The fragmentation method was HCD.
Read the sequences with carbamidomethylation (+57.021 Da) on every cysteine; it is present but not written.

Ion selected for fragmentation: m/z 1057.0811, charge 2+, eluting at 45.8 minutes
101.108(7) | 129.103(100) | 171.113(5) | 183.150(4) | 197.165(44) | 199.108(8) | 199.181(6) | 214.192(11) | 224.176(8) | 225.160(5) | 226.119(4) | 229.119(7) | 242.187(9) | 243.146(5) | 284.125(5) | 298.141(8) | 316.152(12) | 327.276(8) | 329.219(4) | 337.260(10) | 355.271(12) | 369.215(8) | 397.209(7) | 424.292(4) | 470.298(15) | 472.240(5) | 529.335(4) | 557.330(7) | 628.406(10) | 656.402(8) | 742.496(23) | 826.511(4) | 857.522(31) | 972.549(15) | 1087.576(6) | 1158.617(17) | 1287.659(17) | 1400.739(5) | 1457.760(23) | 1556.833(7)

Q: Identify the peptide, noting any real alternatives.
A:
1. KILDSVGIEADDDRLNKVI, 99%

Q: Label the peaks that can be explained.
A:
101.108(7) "a1" | 129.103(100) "?" | 171.113(5) "int. GI" | 183.150(4) "?" | 197.165(44) "?" | 199.108(8) "?" | 199.181(6) "?" | 214.192(11) "a2" | 224.176(8) "b2-H2O" | 225.160(5) "b2-NH3" | 226.119(4) "?" | 229.119(7) "int. LD" | 242.187(9) "b2" | 243.146(5) "int. NK" | 284.125(5) "?" | 298.141(8) "int. LDS-H2O" | 316.152(12) "int. LDS" | 327.276(8) "a3" | 329.219(4) "?" | 337.260(10) "b3-H2O" | 355.271(12) "b3" | 369.215(8) "?" | 397.209(7) "?" | 424.292(4) "?" | 470.298(15) "b4" | 472.240(5) "?" | 529.335(4) "a5" | 557.330(7) "b5" | 628.406(10) "a6" | 656.402(8) "b6" | 742.496(23) "y6" | 826.511(4) "b8" | 857.522(31) "y7" | 972.549(15) "y8" | 1087.576(6) "y9" | 1158.617(17) "y10" | 1287.659(17) "y11" | 1400.739(5) "y12" | 1457.760(23) "y13" | 1556.833(7) "y14"

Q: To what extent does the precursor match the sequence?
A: Computed m/z 1057.0786, giving +2.4 ppm error.

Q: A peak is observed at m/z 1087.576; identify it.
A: That peak, m/z 1087.576, is y9: the last 9 residues (DDDRLNKVI), charge 1+.